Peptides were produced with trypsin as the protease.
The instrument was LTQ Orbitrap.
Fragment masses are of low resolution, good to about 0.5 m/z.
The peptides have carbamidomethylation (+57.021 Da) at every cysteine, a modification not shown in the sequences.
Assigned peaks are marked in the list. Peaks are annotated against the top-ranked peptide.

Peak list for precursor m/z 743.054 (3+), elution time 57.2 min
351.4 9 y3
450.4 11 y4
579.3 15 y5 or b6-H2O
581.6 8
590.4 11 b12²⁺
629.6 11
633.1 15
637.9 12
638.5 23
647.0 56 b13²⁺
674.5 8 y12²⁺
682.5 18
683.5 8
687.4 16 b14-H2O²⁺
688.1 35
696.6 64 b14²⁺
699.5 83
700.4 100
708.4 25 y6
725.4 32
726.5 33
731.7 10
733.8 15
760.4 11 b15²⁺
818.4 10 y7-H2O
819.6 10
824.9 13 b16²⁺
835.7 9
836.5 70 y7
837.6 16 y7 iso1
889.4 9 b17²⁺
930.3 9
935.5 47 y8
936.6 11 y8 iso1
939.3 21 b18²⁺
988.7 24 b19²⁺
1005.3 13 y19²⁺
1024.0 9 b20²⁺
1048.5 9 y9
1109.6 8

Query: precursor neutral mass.
It comes to 2226.140 Da, via (m/z − 1.00728) × 3.

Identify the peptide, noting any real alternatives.
FAGAHLGPEGQNLVQEEVVAR[Label:13C(6)]
Probability: 99%

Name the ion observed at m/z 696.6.
m/z 696.6 represents b14²⁺, namely the first 14 residues (FAGAHLGPEGQNLV), charge 2+.